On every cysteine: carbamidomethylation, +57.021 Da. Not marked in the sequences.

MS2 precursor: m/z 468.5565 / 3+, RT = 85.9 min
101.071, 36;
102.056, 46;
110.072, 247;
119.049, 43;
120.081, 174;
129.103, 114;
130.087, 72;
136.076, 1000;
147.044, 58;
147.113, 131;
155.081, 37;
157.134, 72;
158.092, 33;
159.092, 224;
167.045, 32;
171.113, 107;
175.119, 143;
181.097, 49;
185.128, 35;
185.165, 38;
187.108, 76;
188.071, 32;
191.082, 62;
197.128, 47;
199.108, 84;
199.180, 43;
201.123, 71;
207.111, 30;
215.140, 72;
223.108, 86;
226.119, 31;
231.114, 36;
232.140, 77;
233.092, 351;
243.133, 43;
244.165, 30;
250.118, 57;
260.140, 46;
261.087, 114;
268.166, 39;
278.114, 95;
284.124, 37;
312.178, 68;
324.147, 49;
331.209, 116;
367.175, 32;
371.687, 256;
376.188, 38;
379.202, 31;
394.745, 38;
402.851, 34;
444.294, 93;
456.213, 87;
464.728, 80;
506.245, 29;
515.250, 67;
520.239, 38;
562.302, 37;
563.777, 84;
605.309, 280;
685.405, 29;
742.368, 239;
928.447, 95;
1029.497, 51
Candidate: unidentified

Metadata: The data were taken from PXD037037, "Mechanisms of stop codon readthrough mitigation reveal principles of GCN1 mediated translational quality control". Species listed for the study: Caenorhabditis elegans and Homo sapiens. The digestion used trypsin. Instrument = Q Exactive HF; fragmentation = HCD.